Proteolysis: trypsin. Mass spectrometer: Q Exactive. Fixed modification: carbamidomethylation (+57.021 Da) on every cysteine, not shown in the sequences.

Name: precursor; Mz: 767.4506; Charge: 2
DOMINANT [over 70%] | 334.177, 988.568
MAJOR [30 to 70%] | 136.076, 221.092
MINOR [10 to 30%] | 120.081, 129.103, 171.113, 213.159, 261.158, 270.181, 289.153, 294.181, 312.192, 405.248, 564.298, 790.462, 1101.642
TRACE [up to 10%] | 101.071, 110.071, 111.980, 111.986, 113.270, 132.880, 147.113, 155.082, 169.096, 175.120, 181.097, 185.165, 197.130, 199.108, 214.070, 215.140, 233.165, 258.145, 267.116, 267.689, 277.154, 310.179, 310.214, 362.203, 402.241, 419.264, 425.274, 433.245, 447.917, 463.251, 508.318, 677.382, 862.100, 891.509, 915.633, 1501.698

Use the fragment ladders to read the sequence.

The precursor appears at m/z 767.4506 with charge 2+; its neutral mass is 1532.887 Da.

y series read C-terminus first; origin at water plus a proton (19.018):
y1 147.113: +128.095 = K
y3 362.203: +215.090 = a mass that would fit N + T, or Q + S
y4 463.251: +101.048 = T
y5 564.298: +101.047 = T
y6 677.382: +113.084 = L/I
y7 790.462: +113.080 = L/I
y8 891.509: +101.047 = T
y9 988.568: +97.059 = P
y10 1101.642: +113.074 = L/I
What is left from the last y ion to MH+: 432.25 = a gap, left open

b ions read from the N-terminal end; the starting point is a proton (1.007):
b2 221.092: +220.085 = a mass that would fit G + Y
b3 334.177: +113.085 = L/I
b4 433.245: +99.068 = V

The steps fix [220.085]LVLPTLLTT[215.090]K, where a mass stands for residues that they leave open. Mass does not tell L from I, so L stands for either.

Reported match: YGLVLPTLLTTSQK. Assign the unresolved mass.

Gap 220.085 -> YG (220.085)
Gap 215.090 -> SQ (215.091)
Peptide mass: 1532.881 Da (calculated).

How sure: 0.99
Interpreted peaks: Imm-Q 101.071, y1-18 129.103, Imm-Y 136.076, y1 147.113, internal-GL 171.113, internal-PT-18 181.097, internal-LV-28 185.165, internal-TL-18 197.130, internal-PT 199.108, internal-LV 213.159, internal-TL 215.140, b2 221.092, y2-17 258.145, internal-GLV 270.181, internal-LPT-18 294.181, internal-VLP 310.214, internal-LPT 312.192, b3 334.177, y3 362.203, a4 405.248, internal-LPTL 425.274, b4 433.245, y4 463.251, y5 564.298, y6 677.382, y7 790.462, y8 891.509, y9 988.568, y10 1101.642